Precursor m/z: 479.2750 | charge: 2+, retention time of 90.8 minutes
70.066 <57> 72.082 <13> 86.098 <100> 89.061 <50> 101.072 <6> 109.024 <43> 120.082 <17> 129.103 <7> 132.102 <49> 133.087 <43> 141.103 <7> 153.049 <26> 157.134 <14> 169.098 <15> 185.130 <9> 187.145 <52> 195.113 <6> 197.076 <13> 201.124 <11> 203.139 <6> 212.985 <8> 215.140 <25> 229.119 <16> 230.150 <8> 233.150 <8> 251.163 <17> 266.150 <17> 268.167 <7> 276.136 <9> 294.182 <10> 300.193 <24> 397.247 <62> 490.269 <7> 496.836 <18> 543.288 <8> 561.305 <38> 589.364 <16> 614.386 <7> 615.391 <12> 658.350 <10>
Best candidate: TLFQAPPAL
ID confidence: 99%
Elemental formula: C46H72N10O12
Monoisotopic mass: 956.5331 Da
Precursor mass error: +2.4 ppm
Explained intensity: 59%
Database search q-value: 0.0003
Species: Homo sapiens
Precursor neutral mass: 956.535 Da
Ions assigned:
* 70.066 = Imm-P
* 86.098 = Imm-L/I
* 101.072 = Imm-Q
* 120.082 = Imm-F
* 132.102 = y1
* 141.103 = int(AP-CO)
* 169.098 = int(AP)
* 185.130 = y2-H2O
* 187.145 = a2
* 195.113 = int(PP)
* 203.139 = y2
* 215.140 = b2
* 266.150 = int(APP)
* 276.136 = int(FQ)
* 300.193 = y3
* 397.247 = y4
* 490.269 = b4
* 543.288 = b5-H2O
* 561.305 = b5

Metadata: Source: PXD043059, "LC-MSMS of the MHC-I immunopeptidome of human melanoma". Origin (species): Homo sapiens. Sample conditions: extract: MHC class I immunoprecipitated peptides. Which protease was used? None; the peptides were measured undigested. Recorded on orbitrap.